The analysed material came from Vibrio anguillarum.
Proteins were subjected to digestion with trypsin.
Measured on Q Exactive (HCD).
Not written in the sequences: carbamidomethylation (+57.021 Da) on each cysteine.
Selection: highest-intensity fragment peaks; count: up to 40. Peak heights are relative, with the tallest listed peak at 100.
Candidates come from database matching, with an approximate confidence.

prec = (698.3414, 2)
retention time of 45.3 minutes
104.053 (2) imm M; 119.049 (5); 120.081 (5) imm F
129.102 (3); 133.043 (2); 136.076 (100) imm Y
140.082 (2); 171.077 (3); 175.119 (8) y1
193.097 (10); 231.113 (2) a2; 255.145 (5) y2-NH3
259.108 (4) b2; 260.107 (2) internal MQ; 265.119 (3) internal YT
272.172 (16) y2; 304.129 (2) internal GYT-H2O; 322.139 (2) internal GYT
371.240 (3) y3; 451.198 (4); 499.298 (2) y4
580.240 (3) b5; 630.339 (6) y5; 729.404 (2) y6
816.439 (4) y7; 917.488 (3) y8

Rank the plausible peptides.
1. [Gln->pyro-Glu]-QFGYTSVMQVPR, probability 99%

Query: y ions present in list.
y1, y2, y3, y4, y5, y6, y7 and y8.

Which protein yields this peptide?
Large ribosomal subunit protein uL5 (rplE, A0A191W6H8), residues 19 to 30.

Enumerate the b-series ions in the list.
b2 and b5.